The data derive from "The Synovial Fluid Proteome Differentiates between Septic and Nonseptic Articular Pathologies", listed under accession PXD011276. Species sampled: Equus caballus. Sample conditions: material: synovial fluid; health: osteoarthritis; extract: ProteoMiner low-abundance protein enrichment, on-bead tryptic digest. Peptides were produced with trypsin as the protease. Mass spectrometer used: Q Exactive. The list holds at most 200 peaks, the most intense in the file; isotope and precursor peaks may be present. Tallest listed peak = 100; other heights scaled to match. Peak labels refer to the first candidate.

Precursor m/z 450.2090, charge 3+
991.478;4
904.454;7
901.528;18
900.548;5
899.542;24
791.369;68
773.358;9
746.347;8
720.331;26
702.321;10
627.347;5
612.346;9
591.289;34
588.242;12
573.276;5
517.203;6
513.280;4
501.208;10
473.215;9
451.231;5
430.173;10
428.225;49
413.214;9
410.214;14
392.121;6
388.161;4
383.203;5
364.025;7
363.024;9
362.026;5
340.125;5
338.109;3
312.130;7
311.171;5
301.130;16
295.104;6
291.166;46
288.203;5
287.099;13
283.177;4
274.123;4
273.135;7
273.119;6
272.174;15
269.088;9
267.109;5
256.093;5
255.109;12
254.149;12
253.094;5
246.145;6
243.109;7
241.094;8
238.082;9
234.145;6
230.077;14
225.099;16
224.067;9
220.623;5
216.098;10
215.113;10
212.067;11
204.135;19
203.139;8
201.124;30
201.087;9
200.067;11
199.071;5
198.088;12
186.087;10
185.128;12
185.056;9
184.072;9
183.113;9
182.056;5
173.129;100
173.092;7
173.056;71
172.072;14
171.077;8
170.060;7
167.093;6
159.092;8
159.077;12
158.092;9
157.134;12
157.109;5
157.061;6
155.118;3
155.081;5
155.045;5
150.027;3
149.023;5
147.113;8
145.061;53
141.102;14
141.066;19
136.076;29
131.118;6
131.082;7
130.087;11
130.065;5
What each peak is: b2 = 173.056; y6 = 791.369; a2 = 145.061; y3 = 428.225; y4 = 591.289; immonium Y = 136.076; y5 = 720.331; b3 = 230.077; y3-H2O = 410.214; int GGG = 172.072; b4 = 287.099; int GAS-H2O = 198.088; y1-NH3 = 130.087; b3-H2O = 212.067; y5-H2O = 702.321; int GGA = 186.087; int GAS = 216.098; b4-H2O = 269.088; y6-H2O = 773.358; y1 = 147.113; y7 = 904.454; int GGGA = 243.109; y2 = 234.145; int GGAS = 273.119; b2-H2O = 155.045; b5-H2O = 340.125; y4-H2O = 573.276; y8 = 991.478
Proposed sequence: DGGGASLAEYH(cam)SK
Chance of being right: 65%
Other candidates: DGGGASLAEYHSK(cam) 5%
The doubt is over which residue is modified.